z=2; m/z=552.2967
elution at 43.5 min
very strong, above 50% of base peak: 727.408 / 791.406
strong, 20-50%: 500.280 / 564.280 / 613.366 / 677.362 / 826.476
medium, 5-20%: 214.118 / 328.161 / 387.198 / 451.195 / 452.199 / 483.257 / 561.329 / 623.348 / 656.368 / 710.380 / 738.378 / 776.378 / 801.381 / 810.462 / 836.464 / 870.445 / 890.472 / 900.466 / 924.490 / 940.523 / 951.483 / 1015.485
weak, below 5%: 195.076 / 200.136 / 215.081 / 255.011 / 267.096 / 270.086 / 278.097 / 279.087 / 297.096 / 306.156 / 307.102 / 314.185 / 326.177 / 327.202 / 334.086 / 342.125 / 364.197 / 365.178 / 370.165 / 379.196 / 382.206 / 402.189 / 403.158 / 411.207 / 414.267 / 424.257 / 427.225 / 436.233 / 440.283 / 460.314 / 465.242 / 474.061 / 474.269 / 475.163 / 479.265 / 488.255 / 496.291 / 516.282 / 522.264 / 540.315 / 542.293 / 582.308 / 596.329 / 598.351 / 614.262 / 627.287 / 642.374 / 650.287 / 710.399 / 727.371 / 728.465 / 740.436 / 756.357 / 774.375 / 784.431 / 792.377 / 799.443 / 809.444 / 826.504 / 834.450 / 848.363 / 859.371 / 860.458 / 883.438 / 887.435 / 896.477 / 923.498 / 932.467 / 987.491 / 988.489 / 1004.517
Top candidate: VNVNILM(ox)ER
Estimated confidence: 99%
Runners-up: n/a
PTMs: oxidation on M7
Formula: C46H82N14O15S
Theoretical neutral mass: 1102.5805 Da
Share of listed intensity explained: 56%
Bonds covered: 6 of 8
Assigned peaks: y6-CH4SO = 727.408; y6 = 791.406; y7-CH4SO = 826.476; y4-CH4SO = 500.280; y5 = 677.362; y4 = 564.280; y5-CH4SO = 613.366; y7 = 890.472; y8-CH4SO = 940.523; y6-H2O++ = 387.198; int(NVN) = 328.161; b2 = 214.118; y3 = 451.195; y6-NH3 = 774.375; y8 = 1004.517; b5 = 540.315; int(NILM(ox)) = 488.255; y8-NH3 13C = 988.489; int(VNI) = 327.202; y8-NH3 = 987.491; b4 = 427.225; int(VNIL) = 440.283

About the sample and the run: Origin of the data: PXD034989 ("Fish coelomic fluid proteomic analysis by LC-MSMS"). The peptides come from proteins digested with trypsin. Recorded on timsTOF Pro.